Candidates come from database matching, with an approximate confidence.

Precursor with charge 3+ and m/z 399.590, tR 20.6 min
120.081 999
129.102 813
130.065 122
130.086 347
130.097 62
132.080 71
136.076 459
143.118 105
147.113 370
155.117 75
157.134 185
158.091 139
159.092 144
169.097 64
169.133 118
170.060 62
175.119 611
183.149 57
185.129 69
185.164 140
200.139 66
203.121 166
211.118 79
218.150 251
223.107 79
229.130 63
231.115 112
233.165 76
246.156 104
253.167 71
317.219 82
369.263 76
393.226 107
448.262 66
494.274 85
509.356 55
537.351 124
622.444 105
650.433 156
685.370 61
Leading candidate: VLRPALVMVAK
Estimated probability: 99%
Formula: C55H101N15O12S; Observed mass: 1195.748 Da
Ions assigned:
147.113 y1
218.150 y2
317.219 y3
448.262 y4
369.263 b3
537.351 b5
650.433 b6
129.102 y1-H2O
130.086 y1-NH3
200.139 y2-H2O
185.164 a2
509.356 a5
622.444 a6

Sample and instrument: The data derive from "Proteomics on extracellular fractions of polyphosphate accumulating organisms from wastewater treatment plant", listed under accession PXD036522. Conditions of this sample: organism: polyphosphate accumulating organism enrichment (Ca. Accumulibacter, Dechloromonas); material: extracellular polymeric substances of enrichment biomass; treatment: 13C-acetate labelling; medium: mineral medium with acetate and yeast extract; setting: anaerobic-aerobic sequencing batch reactor, end of aerobic phase; extract: alkaline EPS extraction (0.1 M NaOH, 80 °C). The peptides result from digestion with trypsin. The spectra come from Q Exactive, and fragmentation was by HCD.